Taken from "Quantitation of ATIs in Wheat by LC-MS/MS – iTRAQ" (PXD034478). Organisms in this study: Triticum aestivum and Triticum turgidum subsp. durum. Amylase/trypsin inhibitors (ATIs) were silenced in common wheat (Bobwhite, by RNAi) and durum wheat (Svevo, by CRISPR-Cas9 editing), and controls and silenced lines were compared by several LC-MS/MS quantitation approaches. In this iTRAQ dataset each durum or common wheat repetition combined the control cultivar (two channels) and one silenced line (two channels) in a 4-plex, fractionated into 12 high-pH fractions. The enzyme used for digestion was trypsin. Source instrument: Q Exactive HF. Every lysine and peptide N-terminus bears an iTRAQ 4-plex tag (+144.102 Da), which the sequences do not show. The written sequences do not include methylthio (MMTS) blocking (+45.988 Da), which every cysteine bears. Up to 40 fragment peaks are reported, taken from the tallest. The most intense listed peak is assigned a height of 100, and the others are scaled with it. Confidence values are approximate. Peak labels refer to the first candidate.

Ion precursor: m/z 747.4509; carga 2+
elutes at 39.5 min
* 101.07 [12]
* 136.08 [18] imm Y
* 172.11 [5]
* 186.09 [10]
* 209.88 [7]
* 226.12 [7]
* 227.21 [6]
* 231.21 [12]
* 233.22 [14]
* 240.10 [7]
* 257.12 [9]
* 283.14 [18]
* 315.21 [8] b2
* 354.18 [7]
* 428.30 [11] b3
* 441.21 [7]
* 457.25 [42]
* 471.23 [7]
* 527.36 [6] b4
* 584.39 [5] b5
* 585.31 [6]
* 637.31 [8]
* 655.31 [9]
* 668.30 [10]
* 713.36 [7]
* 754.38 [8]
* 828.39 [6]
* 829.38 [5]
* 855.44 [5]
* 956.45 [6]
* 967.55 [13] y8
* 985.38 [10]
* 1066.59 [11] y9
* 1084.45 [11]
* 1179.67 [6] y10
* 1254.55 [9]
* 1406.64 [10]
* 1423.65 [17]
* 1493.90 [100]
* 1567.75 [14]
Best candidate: AVLVGINYAGTK (90%)
PTMs: only the fixed ones
Elemental formula: C63[13C]6H116N16[15N]2O18
Theoretical neutral mass: 1492.8857 Da
Matched intensity: 16%
Bonds covered: 4 of 11
Neutral mass: 1492.887 Da